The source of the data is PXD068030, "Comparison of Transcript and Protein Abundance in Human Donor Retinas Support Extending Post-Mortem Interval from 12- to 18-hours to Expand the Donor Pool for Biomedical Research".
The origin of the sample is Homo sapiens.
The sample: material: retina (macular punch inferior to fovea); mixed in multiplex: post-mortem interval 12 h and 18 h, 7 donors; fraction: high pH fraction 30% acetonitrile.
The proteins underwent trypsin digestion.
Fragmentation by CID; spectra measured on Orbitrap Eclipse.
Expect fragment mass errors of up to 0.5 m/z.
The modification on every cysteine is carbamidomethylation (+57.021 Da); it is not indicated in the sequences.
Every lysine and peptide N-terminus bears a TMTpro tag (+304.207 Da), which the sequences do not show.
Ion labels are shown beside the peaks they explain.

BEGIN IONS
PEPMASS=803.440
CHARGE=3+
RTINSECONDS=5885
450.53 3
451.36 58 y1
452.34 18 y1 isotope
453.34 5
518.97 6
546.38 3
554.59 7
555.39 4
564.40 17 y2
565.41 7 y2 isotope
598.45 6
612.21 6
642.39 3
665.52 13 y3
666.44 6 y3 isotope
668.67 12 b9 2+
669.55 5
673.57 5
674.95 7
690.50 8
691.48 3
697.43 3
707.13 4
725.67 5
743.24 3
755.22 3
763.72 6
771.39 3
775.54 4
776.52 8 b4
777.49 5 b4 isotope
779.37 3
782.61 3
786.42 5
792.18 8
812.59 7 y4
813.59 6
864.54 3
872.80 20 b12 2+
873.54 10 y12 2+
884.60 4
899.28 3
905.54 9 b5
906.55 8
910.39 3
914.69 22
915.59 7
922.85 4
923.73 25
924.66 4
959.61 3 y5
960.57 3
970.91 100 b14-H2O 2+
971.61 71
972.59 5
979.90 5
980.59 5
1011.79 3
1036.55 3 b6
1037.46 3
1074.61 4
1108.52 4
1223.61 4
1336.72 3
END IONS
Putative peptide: QTELEMADLNFFTLK (confidence 99%)
Mods: only the fixed ones
Intensity explained: 48%
Backbone bonds with an ion: 10 of 14
From protein: Adenylate cyclase type 1 (ADCY1, Q08828)
Taxon: Homo sapiens
Observed mass: 2407.298 Da
Order not shown by the fragments: Q1-E3, A7-L9